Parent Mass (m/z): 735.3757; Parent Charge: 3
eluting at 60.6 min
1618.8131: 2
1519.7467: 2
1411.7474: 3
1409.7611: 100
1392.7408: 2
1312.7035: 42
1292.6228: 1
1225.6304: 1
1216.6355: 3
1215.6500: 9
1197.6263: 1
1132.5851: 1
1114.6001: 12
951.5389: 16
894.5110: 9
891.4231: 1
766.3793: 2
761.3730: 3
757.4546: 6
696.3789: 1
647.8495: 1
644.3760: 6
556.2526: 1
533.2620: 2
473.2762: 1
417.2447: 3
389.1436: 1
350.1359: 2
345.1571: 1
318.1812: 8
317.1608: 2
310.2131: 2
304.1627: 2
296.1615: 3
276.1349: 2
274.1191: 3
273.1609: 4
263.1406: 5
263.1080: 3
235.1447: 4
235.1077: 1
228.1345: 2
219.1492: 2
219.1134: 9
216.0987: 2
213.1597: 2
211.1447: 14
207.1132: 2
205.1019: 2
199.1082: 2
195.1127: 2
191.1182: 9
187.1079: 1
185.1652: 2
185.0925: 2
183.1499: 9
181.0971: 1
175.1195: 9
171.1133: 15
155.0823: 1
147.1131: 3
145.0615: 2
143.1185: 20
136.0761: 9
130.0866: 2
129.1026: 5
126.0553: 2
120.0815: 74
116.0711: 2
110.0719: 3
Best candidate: AVFAGSFDPPTYGHLNIIER (99%)
Chemical formula: C102H150N26O29; Error: -0.4 ppm; Measured neutral mass: 2203.105 Da; Stretches of unproven order: A1-V2, A4-D8, N16-I17
Peak annotations: {"110.0719": "Imm-H", "120.0815": "Imm-F", "136.0761": "Imm-Y", "143.1185": "a(2)", "145.0615": "int. GS", "171.1133": "b(2)", "175.1195": "y(1)", "181.0971": "int. PT-H2O", "191.1182": "int. FA-CO", "195.1127": "int. PP", "199.1082": "int. PT", "207.1132": "int. SF-CO", "216.0987": "int. AGS", "219.1134": "int. FA", "228.1345": "int. LN", "235.1077": "int. SF", "276.1349": "int. FAG", "296.1615": "int. PPT", "304.1627": "y(2)", "318.1812": "b(3)", "350.1359": "int. SFD", "417.2447": "y(3)", "556.2526": "int. PTYGH", "644.3760": "y(5)", "647.8495": "y(11)-H2O++", "696.3789": "y(12)-H2O++", "757.4546": "y(6)", "894.5110": "y(7)", "951.5389": "y(8)", "1114.6001": "y(9)", "1197.6263": "y(10)-H2O", "1215.6500": "y(10)", "1312.7035": "y(11)", "1392.7408": "y(12)-NH3", "1409.7611": "y(12)"}

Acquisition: Conditions of this sample: material: cell pellet. Digestion protease: trypsin. The instrument used was Q Exactive.